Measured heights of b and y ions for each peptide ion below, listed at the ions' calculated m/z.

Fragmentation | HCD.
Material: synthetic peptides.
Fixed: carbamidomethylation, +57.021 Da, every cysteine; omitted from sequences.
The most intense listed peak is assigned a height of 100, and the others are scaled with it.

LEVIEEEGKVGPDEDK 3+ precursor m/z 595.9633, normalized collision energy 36
147.113,13(y1) 243.134,100(b2) 262.140,18(y2)
342.202,19(b3) 391.182,11(y3) 472.738,2(y9++)
506.209,4(y4) 537.259,2(y10++) 601.780,7(y11++)
603.262,18(y5) 660.284,61(y6) 666.302,20(y12++)
722.844,12(y13++) 759.352,35(y7) 772.378,10(y14++)
887.447,7(y8) 944.468,27(y9) 1073.511,14(y10)
1202.554,12(y11) 1331.596,15(y12)

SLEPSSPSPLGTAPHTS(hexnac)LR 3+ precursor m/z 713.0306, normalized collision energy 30
175.119,5(y1) 201.123,100(b2) 330.166,25(b3)
457.241,6(y6++) 578.314,4(y3) 628.336,4(y10++)
676.862,45(y11++) 720.378,10(y12++) 768.904,54(y13++)
812.420,16(y14++) 855.936,16(y15++) 904.463,60(y16++)
913.474,43(y6) 984.511,7(y7) 1085.559,12(y8)
1142.580,14(y9) 1352.717,15(y11)

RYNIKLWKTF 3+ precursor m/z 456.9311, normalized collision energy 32
166.086,65(y1) 267.134,24(y2) 320.172,13(b2)
338.200,2(b5++) 347.700,3(y5++) 394.742,21(b6++)
395.229,34(y3) 411.747,3(y6++) 434.215,100(b3)
487.782,13(b7++) 547.299,70(b4) 551.830,24(b8++)
581.308,15(y4) 602.353,7(b9++) 675.394,48(b5)
694.392,10(y5) 788.478,22(b6) 822.487,6(y6)
974.557,13(b7)

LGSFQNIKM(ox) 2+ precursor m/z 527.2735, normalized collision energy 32
166.053,100(y1) 171.113,59(b2) 258.145,32(b3)
294.148,100(y2) 398.705,11(y6++) 407.232,28(y3)
470.731,11(y8++) 521.275,60(y4) 533.272,6(b5)
647.315,16(b6) 649.334,39(y5) 760.399,11(b7)
796.402,28(y6) 883.434,37(y7) 940.456,77(y8)

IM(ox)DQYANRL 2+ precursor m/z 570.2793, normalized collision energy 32
261.127,13(b2) 288.203,5(y2) 376.154,8(b3)
402.246,13(y3) 440.220,2(y7++) 473.283,28(y4)
504.212,4(b4) 504.732,2(b8++) 513.737,6(y8++)
636.346,37(y5) 764.405,37(y6) 879.432,100(y7)
1008.457,1(b8) 1026.467,16(y8)

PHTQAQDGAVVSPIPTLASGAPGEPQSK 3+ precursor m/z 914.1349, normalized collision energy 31
147.113,5(y1) 234.145,6(y2) 235.119,10(b2)
371.690,4(y7++) 418.188,8(b8++) 453.707,14(b9++)
459.256,74(y4) 464.225,5(b4) 503.241,10(b10++)
535.262,6(b5) 552.775,4(b11++) 596.291,8(b12++)
644.818,9(b13++) 645.320,13(y6) 663.321,9(b6)
670.346,13(y14++) 701.360,5(b14++) 742.373,100(y7)
778.348,15(b7) 813.410,12(y8) 835.369,6(b8)
870.432,26(y9) 906.406,45(b9) 957.464,27(y10)
1005.475,41(b10) 1028.501,23(y11) 1104.543,25(b11)
1141.585,7(y12) 1191.575,21(b12) 1242.632,4(y13)
1288.628,4(b13) 1339.685,33(y14) 1401.712,25(b14)
1549.822,4(y16)

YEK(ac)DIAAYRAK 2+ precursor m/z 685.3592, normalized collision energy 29
147.113,5(y1) 218.150,5(y2) 293.113,23(b2)
374.251,13(y3) 463.219,34(b3) 537.314,23(y4)
539.306,74(y9++) 576.788,3(b9++) 578.246,35(b4)
603.828,27(y10++) 608.352,45(y5) 612.306,2(b10++)
679.389,100(y6) 691.330,7(b5) 762.367,4(b6)
792.473,51(y7) 833.404,3(b7) 907.500,75(y8)
1077.605,52(y9) 1152.568,4(b9) 1206.648,6(y10)
1223.605,3(b10)

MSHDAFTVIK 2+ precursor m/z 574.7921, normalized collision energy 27
147.113,16(y1) 219.080,3(b2) 260.197,12(y2)
356.139,7(b3) 359.265,2(y3) 460.313,3(y4)
465.756,100(y8++) 471.166,6(b4) 509.272,33(y9++)
542.203,4(b5) 607.381,4(y5) 678.419,8(y6)
689.271,3(b6) 790.319,6(b7) 793.445,22(y7)
889.387,10(b8) 930.504,8(y8) 1002.471,7(b9)
1017.536,8(y9)

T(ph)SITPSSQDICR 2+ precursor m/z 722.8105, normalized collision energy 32
175.119,7(y1) 335.150,2(y2) 382.137,4(b3)
448.234,8(y3) 481.722,20(y8++) 532.245,19(y9++)
563.261,3(y4) 691.319,5(y5) 778.351,6(y6)
865.383,12(y7) 962.436,100(y8) 1063.484,64(y9)
1176.568,4(y10) 1263.600,6(y11)

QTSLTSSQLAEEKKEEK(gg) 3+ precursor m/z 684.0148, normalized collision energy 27
230.114,8(b2) 261.156,6(y1) 390.198,2(y2)
452.740,2(y6++) 517.262,1(y7++) 552.780,4(y8++)
609.322,5(y9++) 647.336,5(y4) 673.352,5(y10++)
716.868,18(y11++) 760.384,66(y12++) 775.431,3(y5)
810.907,100(y13++) 867.449,17(y14++) 895.444,2(b16++)
904.473,4(y6) 910.965,47(y15++) 961.489,14(y16++)
1033.516,7(y7) 1104.553,9(y8) 1217.637,3(y9)

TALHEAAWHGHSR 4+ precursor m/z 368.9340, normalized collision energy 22
173.092,8(b2) 212.121,2(b4++) 228.619,4(y4++)
262.151,2(y2) 276.642,1(b5++) 297.149,9(y5++)
390.188,4(y6++) 396.520,62(y10+++) 399.210,3(y3)
425.707,6(y7++) 434.215,86(y11+++) 456.231,19(y4)
457.894,100(y12+++) 461.226,13(y8++) 525.747,27(y9++)
593.290,6(y5) 594.276,17(y10++) 779.370,2(y6)

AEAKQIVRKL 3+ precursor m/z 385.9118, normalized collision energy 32
132.102,3(y1) 201.087,22(b2) 260.197,7(y2)
272.124,1(b3) 314.729,1(y5++) 378.758,2(y6++)
400.219,2(b4) 416.298,21(y3) 442.806,20(y7++)
478.324,16(y8++) 515.366,56(y4) 528.278,5(b5)
542.846,8(y9++) 628.450,67(y5) 641.362,2(b6)
756.509,100(y6) 884.604,5(y7)

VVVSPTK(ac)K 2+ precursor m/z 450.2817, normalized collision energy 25
199.144,52(b2) 258.163,6(y4++) 298.213,7(b3)
301.679,1(y5++) 317.218,2(y2) 351.213,8(y6++)
385.245,2(b4) 400.747,1(y7++) 418.266,1(y3)
515.319,28(y4) 602.351,39(y5) 701.419,100(y6)
800.488,7(y7)